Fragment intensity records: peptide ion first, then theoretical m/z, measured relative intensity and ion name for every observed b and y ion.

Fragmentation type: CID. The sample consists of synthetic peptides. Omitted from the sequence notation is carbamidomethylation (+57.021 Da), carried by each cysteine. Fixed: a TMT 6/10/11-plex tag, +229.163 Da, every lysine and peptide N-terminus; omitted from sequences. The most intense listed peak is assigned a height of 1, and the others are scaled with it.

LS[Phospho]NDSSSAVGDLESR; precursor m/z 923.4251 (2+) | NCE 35
262.151: 0.070 = y2
343.254: 0.140 = b1
388.201: 0.020 = y7^2
391.194: 0.040 = y3
467.235: 0.020 = y9^2
504.278: 0.690 = y4
510.253: 0.090 = b2
554.267: 0.020 = y11^2
611.781: 0.110 = y12^2
619.305: 0.080 = y5
624.296: 0.110 = b3
668.802: 0.060 = y13^2
676.326: 0.320 = y6
739.323: 0.600 = b4
752.302: 0.060 = y14^2
775.394: 0.150 = y7
826.355: 0.410 = b5
846.432: 0.460 = y8
913.387: 0.050 = b6
933.464: 0.120 = y9
1000.419: 0.060 = b7
1020.496: 0.140 = y10
1071.456: 0.140 = b8
1107.528: 1.000 = y11
1170.524: 0.240 = b9
1222.555: 0.100 = y12
1227.546: 0.090 = b10
1336.598: 0.220 = y13
1342.573: 0.300 = b11
1455.657: 0.040 = b12
1503.596: 0.090 = y14
1584.699: 0.060 = b13
1671.731: 0.040 = b14

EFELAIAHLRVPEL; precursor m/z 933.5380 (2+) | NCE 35
358.197: 0.070 = y3
359.213: 0.180 = b1
457.266: 0.040 = y4
506.281: 0.150 = b2
524.319: 0.010 = y9^2
570.816: 0.130 = b8^2
613.367: 0.210 = y5
616.380: 0.020 = y11^2
627.358: 0.110 = b9^2
635.324: 0.560 = b3
705.409: 0.990 = b10^2
726.451: 0.230 = y6
748.408: 0.440 = b4
754.435: 0.060 = y13^2
754.943: 0.550 = b11^2
803.469: 0.180 = b12^2
819.445: 1.000 = b5
863.510: 0.380 = y7
867.991: 0.740 = b13^2
934.547: 0.010 = y8
1003.566: 0.510 = b7
1047.631: 0.330 = y9
1118.668: 0.420 = y10
1140.625: 0.150 = b8
1231.752: 0.370 = y11
1253.709: 0.130 = b9
1360.795: 0.140 = y12
1409.810: 0.060 = b10
1507.863: 0.220 = y13
1508.879: 0.190 = b11

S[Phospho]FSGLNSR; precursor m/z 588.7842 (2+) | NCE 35
175.119: 0.130 = y1
245.143: 0.070 = y4^2
262.151: 0.140 = y2
273.653: 0.010 = y5^2
317.169: 0.040 = y6^2
376.194: 0.360 = y3
397.169: 0.490 = b1
489.278: 0.160 = y4
544.237: 0.050 = b2
546.299: 0.600 = y5
631.269: 0.060 = b3
633.331: 0.350 = y6
688.290: 0.070 = b4
780.400: 1.000 = y7
801.375: 0.270 = b5
915.417: 0.170 = b6
1002.450: 0.040 = b7

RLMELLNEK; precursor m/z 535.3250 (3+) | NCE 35
193.639: 0.050 = b1^2
250.181: 0.020 = b2^2
310.184: 0.030 = y3^2
315.702: 0.040 = b3^2
366.726: 0.290 = y4^2
376.276: 0.610 = y1
380.223: 0.750 = b4^2
386.271: 0.030 = b1
423.268: 0.160 = y5^2
436.765: 0.590 = b5^2
487.790: 0.120 = y6^2
493.307: 0.760 = b6^2
499.355: 0.020 = b2
505.318: 0.560 = y2
550.328: 0.440 = b7^2
553.310: 0.020 = y7^2
614.850: 0.550 = b8^2
619.361: 1.000 = y3
630.396: 0.120 = b3
732.445: 0.260 = y4
759.438: 0.110 = b4
845.529: 0.180 = y5
872.523: 0.250 = b5
974.572: 0.020 = y6
985.607: 0.120 = b6
1099.650: 0.040 = b7
1105.612: 0.020 = y7
1228.692: 0.020 = b8

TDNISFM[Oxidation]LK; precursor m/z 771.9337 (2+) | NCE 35
331.218: 0.083 = b1
376.276: 0.517 = y1
446.245: 1.000 = b2
489.360: 0.233 = y2
492.293: 0.050 = y6^2
549.315: 0.033 = y7^2
560.288: 0.683 = b3
636.395: 0.150 = y3
673.372: 0.400 = b4
760.404: 0.233 = b5
783.464: 0.083 = y4
870.496: 0.267 = y5
907.472: 0.150 = b6
983.580: 0.250 = y6
1054.508: 0.117 = b7
1097.623: 0.600 = y7
1167.592: 0.217 = b8
1212.650: 0.083 = y8